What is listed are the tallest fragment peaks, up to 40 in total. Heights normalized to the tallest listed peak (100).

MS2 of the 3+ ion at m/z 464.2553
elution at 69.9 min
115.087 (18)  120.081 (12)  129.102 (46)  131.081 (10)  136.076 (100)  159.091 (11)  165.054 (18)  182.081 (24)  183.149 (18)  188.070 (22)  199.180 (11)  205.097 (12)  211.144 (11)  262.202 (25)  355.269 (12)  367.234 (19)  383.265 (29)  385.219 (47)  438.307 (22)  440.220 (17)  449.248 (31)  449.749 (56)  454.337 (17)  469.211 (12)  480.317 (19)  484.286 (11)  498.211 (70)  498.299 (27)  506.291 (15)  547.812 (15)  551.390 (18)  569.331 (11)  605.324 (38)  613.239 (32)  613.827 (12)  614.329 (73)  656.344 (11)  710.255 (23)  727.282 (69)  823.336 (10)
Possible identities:
  VKLLPLNDC[Carbamidomethyl]RY: 98%
Modified residues: carbamidomethylation on C9
Elemental formula: C62H103N17O17S
Explained intensity: 38%
Cleavages seen: 6 of 10
From protein: Cofilin-2 (CFL2, Q9Y281)
Protein positions: 72-82
Taxon: Homo sapiens
Annotation:
136.08 immonium Y
498.21 y(3)
727.28 y(5)
613.24 y(4)
182.08 y(1)
710.26 y(5)-NH3
551.39 b(5)
454.34 b(4)
355.27 KLL internal
469.21 y(7)++
211.14 b(2)-NH3
823.34 y(6)-NH3

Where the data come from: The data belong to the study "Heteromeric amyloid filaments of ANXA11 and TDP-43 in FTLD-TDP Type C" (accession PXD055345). The sample analysed here came from Homo sapiens. Sample conditions: material: prefrontal cortex, sarkosyl-insoluble filament extract; clinical group: FTLD-TDP type C; extract: sarkosyl-insoluble, chymotrypsin digest; fraction: 2. Enzymatic digestion was performed using chymotrypsin. Peptides were fragmented with HCD and the spectra were recorded on Q Exactive Plus.